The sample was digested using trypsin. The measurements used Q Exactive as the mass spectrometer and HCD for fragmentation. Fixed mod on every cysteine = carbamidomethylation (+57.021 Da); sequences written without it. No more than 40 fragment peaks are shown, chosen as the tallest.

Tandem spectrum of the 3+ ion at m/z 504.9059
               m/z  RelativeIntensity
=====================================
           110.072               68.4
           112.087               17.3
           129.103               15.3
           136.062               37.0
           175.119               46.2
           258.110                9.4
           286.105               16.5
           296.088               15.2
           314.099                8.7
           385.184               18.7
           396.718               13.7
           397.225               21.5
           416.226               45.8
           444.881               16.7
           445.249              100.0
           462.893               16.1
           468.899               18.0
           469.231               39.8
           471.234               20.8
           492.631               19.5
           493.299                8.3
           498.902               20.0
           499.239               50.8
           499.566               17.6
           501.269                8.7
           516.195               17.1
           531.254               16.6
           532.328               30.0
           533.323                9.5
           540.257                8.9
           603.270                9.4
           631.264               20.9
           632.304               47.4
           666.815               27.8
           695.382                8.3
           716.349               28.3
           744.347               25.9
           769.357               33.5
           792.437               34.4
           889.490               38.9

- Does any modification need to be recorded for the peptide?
  No, none.

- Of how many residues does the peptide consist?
  13 amino acid residues.

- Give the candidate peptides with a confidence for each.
  RGEQCIHTDSGPR [high]

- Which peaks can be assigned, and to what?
    175.119 y(1)
  416.226 y(4)
  531.254 y(5)
  632.304 y(6)
  769.357 y(7)
  385.184 y(7) 2+
  471.234 b(4)
  631.264 b(5)
  744.347 b(6)
  603.270 a(5)
  716.349 a(6)
  498.902 prec-H2O 3+
  110.072 Imm-H
  112.087 Imm-R-NH3

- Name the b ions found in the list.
  b4, b5 and b6.

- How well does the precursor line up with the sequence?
  Error +3.9 ppm vs. calculated m/z 504.9039.